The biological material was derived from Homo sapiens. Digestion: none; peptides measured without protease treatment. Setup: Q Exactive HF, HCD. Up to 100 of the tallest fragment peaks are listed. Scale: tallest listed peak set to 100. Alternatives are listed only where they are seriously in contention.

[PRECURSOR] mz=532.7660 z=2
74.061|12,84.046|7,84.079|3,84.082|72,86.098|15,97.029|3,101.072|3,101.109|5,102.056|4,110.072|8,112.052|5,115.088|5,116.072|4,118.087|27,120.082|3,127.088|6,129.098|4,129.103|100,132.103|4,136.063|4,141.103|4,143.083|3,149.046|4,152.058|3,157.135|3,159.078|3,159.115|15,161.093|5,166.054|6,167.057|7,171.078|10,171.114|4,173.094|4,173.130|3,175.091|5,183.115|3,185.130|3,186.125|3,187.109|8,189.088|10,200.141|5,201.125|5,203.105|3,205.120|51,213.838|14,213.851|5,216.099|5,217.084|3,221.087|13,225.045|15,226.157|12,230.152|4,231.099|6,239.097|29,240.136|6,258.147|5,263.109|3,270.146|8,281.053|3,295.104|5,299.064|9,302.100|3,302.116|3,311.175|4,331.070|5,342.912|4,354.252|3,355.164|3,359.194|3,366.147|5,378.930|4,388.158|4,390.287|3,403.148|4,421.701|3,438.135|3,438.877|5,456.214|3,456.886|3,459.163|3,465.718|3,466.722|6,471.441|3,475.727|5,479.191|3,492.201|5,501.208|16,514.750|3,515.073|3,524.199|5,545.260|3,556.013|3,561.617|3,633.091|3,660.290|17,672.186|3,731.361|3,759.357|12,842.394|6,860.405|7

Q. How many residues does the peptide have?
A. It contains 10 residues.

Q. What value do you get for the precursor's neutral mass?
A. (m/z − 1.00728) × 2 = 1063.517 Da.

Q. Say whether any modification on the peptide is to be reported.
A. No, there is none to report.

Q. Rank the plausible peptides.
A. KETEGDVTSV
ID confidence: 0.99

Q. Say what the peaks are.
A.
118.087: y1
205.120: y2
258.147: b2
359.194: b3
545.260: b5
660.290: b6
759.357: b7
860.405: b8
187.109: y2-18
240.136: b2-18
842.394: b8-18
421.701: b8-18^2
101.109: a1
230.152: a2
731.361: a7
302.100: EGD internal
403.148: TEGD internal
74.061: imm. T
84.046: imm. E-18
84.082: imm. K-17
102.056: imm. E

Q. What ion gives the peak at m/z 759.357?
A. For m/z 759.357, the assignment is b7: the first 7 residues (KETEGDV), charge 1+.